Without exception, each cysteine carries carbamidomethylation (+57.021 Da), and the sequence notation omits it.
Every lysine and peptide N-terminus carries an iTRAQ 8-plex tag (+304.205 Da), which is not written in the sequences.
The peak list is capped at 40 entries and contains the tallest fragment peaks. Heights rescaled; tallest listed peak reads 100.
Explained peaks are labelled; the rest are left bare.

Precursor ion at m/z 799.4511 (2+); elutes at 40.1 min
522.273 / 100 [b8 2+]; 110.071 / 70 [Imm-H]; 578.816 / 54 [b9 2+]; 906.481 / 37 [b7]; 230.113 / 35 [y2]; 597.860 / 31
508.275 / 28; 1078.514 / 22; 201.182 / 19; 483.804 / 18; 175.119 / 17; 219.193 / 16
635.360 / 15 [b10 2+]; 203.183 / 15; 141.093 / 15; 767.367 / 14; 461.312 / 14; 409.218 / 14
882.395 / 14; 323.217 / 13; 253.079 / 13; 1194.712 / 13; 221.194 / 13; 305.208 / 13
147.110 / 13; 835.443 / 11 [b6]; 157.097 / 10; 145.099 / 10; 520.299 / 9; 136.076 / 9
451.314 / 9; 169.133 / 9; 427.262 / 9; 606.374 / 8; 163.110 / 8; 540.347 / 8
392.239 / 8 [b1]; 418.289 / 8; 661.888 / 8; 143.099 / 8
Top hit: SGSGLEAHLIVPN 98%
Modified residues: only the fixed ones | Calculated mass: 1596.8778 Da | Precursor mass error: +6.1 ppm | Bond coverage: 7 of 12 | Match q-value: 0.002

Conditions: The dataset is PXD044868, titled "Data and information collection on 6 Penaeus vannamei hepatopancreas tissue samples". The sample originates from Penaeus vannamei. Proteolytic enzyme: trypsin. Recorded on Q Exactive HF.